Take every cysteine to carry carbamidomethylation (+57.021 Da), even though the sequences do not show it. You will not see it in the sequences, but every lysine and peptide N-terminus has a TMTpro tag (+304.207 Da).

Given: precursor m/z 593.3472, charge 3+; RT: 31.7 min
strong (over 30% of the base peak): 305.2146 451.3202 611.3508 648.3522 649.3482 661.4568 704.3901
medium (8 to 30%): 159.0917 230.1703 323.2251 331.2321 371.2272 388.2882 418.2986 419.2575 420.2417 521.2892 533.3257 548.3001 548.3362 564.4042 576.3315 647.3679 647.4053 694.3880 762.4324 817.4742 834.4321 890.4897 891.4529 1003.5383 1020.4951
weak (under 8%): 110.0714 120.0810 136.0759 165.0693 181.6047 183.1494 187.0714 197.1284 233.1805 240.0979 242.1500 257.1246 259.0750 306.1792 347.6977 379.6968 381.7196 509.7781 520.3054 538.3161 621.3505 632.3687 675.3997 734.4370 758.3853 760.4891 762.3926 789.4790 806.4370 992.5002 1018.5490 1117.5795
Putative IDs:
  NEVGLADNPLK [secure]
Modified residues: only the fixed ones | Precursor error: -1.9 ppm | Bond coverage: 9 of 10 | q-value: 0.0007 | Protein match: DnaJ homolog subfamily C member 17 (Dnajc17, Q91WT4) | Protein positions: 233-243 | Organism: Mus musculus
Ion assignments: 242.1500 -> internal-GLA, 305.2146 -> intact tag, 331.2321 -> y3++, 419.2575 -> b1, 451.3202 -> y1, 520.3054 -> a2, 548.3001 -> b2, 564.4042 -> y2, 647.3679 -> b3, 661.4568 -> y3, 704.3901 -> b4, 789.4790 -> a5, 817.4742 -> b5, 1003.5383 -> b7, 1117.5795 -> b8

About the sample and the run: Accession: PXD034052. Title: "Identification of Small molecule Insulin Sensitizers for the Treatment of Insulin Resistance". Sample organism: Mus musculus. Recorded for this sample: multiplex: pooled TMTpro-16plex channels of mixed experimental conditions. Digestion of the proteins employed trypsin. The spectra come from Orbitrap Eclipse, and fragmentation was by HCD.